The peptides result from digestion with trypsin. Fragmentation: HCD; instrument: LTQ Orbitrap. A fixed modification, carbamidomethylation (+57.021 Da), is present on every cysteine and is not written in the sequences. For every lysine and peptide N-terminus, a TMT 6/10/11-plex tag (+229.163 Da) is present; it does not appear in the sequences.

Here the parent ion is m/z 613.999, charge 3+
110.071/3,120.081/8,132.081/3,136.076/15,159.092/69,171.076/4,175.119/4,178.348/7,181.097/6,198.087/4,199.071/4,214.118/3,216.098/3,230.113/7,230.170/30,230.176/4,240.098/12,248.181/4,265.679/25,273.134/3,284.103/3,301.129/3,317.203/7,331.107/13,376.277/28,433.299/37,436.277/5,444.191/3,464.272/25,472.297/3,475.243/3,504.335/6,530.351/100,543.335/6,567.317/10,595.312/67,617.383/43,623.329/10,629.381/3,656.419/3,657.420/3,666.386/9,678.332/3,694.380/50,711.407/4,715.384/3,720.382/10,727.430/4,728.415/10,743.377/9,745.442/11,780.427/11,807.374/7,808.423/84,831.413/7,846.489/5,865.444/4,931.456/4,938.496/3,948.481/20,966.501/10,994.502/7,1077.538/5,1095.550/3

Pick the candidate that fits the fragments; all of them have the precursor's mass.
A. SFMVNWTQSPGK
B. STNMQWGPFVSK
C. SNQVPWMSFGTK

Selected: A, SFMVNWTQSPGK.

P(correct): 0.99
Identified fragments: 530.351: y3, 808.423: b5, 159.092: W immonium, 595.312: b3, 694.380: b4, 617.383: y4, 433.299: y2, 230.170: tag ion, 376.277: y1, 464.272: b2, 265.679: y3^2, 745.442: y5, 780.427: a5, 567.317: a3, 728.415: y5-NH3, 666.386: a4, 120.081: F immonium, 317.203: b1, 994.502: b6, 230.113: int(TQ), 846.489: y6, 1077.538: b7-H2O, 436.277: a2, 727.430: y5-H2O, 198.087: int(QS-H2O), 273.134: int(NW-CO), 216.098: int(QS), 214.118: int(VN), 1095.550: b7, 301.129: int(NW)